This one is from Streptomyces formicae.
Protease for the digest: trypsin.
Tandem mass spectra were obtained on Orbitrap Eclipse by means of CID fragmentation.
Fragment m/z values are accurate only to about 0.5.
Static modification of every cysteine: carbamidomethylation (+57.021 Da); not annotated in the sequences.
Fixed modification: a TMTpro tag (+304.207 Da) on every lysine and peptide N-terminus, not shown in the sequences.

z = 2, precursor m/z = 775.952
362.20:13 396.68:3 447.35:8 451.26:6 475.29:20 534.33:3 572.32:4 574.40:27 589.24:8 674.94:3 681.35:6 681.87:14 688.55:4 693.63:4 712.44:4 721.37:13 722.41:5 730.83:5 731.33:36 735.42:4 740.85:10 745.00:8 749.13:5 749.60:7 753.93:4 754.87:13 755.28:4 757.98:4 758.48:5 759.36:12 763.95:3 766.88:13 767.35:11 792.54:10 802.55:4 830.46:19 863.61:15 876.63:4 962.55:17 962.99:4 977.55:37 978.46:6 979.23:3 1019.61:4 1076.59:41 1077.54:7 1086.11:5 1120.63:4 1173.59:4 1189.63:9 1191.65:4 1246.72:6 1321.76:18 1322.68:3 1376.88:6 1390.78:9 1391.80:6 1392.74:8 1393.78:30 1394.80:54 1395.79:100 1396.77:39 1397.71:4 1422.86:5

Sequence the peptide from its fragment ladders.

Given a precursor m/z of 775.952 and a charge of 2+, the neutral mass equals 1549.889 Da.

Reading from the C-terminal end, the y series starts at water plus a proton (19.018):
y 589.24: +570.22 = a gap (residues unknown)
y 759.36: +170.12 = a gap, perhaps A + V, or G + L/I
y 830.46: +71.10 = A
y 977.55: +147.09 = F
y 1076.59: +99.04 = V
y 1189.63: +113.04 = L/I
End of the y ladder to MH+: 361.27 = G with the terminal +304.21

The b series is read from the N-terminus and starts from a proton (1.007):
b1 362.20: +361.19 = G with the terminal +304.21
b2 475.29: +113.09 = L/I
b3 574.40: +99.11 = V
b4 721.37: +146.97 = F
b5 792.54: +71.17 = A
b6 863.61: +71.07 = A
b7 962.55: +98.94 = V
b8 1019.61: +57.06 = G
b9 1120.63: +101.02 = T
b10 1191.65: +71.02 = A
b12 1376.88: +185.23 = a gap, perhaps A + N, or G + Q
The whole peptide (MH+ - H2O) lies 156.01 above the last b ion, matching R

Sequence with mass gaps: GLVFAAVGTA[185.23]R. Leu and Ile weigh the same, so both are written L.

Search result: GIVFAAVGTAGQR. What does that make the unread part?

185.23: GQ, 185.080 by calculation
Whole peptide: calculated 1549.890 Da, measured 1549.889.

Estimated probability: 0.99
Peak identities: 589.24 = y6; 759.36 = y8; 830.46 = y9; 977.55 = y10; 1076.59 = y11; 1189.63 = y12; 362.20 = b1; 475.29 = b2; 574.40 = b3; 721.37 = b4; 792.54 = b5; 863.61 = b6; 962.55 = b7; 1019.61 = b8; 1120.63 = b9; 1191.65 = b10; 1376.88 = b12; 572.32 = y6-17; 1173.59 = b10-18; 447.35 = a2; 766.88 = precursor-18^2; 722.41 = b4 iso1; 978.46 = y10 iso1; 1077.54 = y11 iso1